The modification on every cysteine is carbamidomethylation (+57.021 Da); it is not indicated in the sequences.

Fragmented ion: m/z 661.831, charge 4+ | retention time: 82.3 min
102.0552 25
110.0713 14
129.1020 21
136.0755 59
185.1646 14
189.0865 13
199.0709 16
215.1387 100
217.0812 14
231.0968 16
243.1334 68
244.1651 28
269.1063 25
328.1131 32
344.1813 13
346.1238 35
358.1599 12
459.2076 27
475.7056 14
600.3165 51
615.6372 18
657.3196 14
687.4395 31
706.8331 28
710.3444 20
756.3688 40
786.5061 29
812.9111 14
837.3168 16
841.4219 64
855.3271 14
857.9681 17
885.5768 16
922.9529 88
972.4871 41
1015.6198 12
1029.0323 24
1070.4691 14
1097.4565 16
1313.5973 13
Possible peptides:
#1 LEDTELVYGIVVDKDMSHPQMPK, 99%
Calculated mass: 2643.2924 Da
Intensity explained: 80%
Backbone bonds with an ion: 14 of 22
From protein: T-complex protein 1 subunit epsilon (AXG93_392s1240, A0A176WSJ9)
Protein positions: 215-237
Fragment matches: 244.1651: y2 | 600.3165: y5 | 1070.4691: y9 | 1313.5973: y11 | 706.8331: y12++ | 756.3688: y13++ | 812.9111: y14++ | 841.4219: y15++ | 922.9529: y16++ | 615.6372: y16+++ | 972.4871: y17++ | 1029.0323: y18++ | 243.1334: b2 | 358.1599: b3 | 459.2076: b4 | 129.1020: y1-H2O | 215.1387: a2 | 657.3196: precursor-H2O++++ | 189.0865: DT-CO internal | 199.0709: DT-H2O internal | 217.0812: DT internal | 231.0968: TE internal | 328.1131: EDT-H2O internal | 344.1813: TEL internal | 346.1238: EDT internal | 102.0552: immonium E | 110.0713: immonium H | 136.0755: immonium Y

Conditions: Organism of origin: Marchantia polymorpha. Sample details: run type: fraction series; material: thallus with rhizoids; pooled conditions: Tak-1, Tak-2, Mpfer-1, Mpmri-1; extract: strong cation exchange fractionation; fraction: SCX fraction 8. For digestion, trypsin was used. The instrument was Q Exactive Plus, and the fragmentation method was HCD.